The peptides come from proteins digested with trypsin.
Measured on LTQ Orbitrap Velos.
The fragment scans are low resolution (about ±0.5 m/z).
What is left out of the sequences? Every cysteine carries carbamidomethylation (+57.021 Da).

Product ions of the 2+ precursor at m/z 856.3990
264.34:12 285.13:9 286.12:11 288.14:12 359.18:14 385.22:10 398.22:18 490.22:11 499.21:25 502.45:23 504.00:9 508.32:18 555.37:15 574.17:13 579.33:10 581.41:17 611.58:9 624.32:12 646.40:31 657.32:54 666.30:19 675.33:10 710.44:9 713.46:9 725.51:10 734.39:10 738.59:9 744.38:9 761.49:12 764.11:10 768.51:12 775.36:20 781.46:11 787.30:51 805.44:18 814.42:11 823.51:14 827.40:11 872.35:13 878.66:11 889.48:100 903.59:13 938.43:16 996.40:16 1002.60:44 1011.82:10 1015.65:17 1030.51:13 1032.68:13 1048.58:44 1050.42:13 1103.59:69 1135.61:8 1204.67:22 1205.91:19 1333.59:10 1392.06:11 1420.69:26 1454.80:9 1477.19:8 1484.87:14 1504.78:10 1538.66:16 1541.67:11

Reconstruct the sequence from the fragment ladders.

With a charge of 2+, the precursor at m/z 856.3990 amounts to 1710.783 Da as a neutral molecule.

y ions read from the C-terminal end; the starting point is water plus a proton (19.018):
y2 285.13: +266.11 = tentatively E + H, order unknown
y3 398.22: +113.09 = L/I
y4 499.21: +100.99 = T
y5 646.40: +147.19 = F
y6 775.36: +128.96 = E
y7 889.48: +114.12 = N
y8 1002.60: +113.12 = L/I
y9 1103.59: +100.99 = T
y10 1204.67: +101.08 = T
y11 1333.59: +128.92 = E
y12 1420.69: +87.10 = S
Delta mass, final y ion to intact peptide (MH+): 291.10 = tentatively C(+57.02) + M, or K/Q + Y, order unknown

The b ions, taken from the N-terminus, build up from a proton (1.007):
b 508.32: +507.31 = a gap of unknown composition
b 710.44: +202.12 = tentatively A + M, or D + S, or T + T, order unknown
b 823.51: +113.07 = L/I

Partial sequence: (291.10 Da)SETTLNEFTL(266.11 Da). Any L could be I.

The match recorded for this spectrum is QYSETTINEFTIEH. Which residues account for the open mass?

- QY: calculated 291.122, observed 291.10
- EH: calculated 266.102, observed 266.11
The whole peptide comes to 1710.774 Da, against 1710.783 measured.

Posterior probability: 0.99
Peak identities: 889.48: y7 | 1103.59: y9 | 1048.58: b9-18 | 1002.60: y8 | 646.40: y5 | 1420.69: y12 | 499.21: y4 | 1204.67: y10 | 775.36: y6 | 805.44: b7-18 | 508.32: b4 | 398.22: y3 | 581.41: a5 | 823.51: b7 | 264.34: a2 | 490.22: b4-18 | 1333.59: y11 | 285.13: y2 | 710.44: b6